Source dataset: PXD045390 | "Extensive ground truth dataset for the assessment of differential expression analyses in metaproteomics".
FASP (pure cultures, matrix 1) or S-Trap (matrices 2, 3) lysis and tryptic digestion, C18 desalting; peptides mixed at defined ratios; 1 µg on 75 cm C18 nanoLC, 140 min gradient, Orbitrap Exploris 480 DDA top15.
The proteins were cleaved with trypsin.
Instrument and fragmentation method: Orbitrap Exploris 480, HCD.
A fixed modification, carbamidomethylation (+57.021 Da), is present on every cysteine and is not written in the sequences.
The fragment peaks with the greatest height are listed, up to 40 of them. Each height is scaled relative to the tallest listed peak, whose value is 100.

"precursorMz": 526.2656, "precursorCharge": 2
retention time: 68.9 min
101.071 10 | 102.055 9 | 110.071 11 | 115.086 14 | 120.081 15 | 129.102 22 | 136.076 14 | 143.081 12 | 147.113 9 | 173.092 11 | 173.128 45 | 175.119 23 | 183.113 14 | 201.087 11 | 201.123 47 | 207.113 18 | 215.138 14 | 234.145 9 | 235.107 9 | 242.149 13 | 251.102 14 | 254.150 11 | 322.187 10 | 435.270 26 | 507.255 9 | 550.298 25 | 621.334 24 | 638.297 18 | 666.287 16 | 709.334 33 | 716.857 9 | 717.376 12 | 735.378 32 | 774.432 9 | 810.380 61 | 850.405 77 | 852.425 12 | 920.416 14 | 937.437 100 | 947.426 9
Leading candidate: GAITAMSWSK, high, 98%
Modified residues: none
Calculated mass: 1050.5168 Da
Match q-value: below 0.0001
Residues the ladder does not order: G1-I3, S7-W8
Labelled peaks: y1 = 147.113, y2 = 234.145, y4 = 507.255, y5 = 638.297, y6 = 709.334, y7 = 810.380, b3 = 242.149, y1-H2O = 129.102, a2 = 101.071
Probable second peptide in the scan: LSDNADLFR, 2+, precursor 525.76. Ions: y1 = 175.119, b2 = 201.123, y2 = 322.187, y3 = 435.270, y4 = 550.298, y5 = 621.334, y6 = 735.378, y7 = 850.405, y8 = 937.437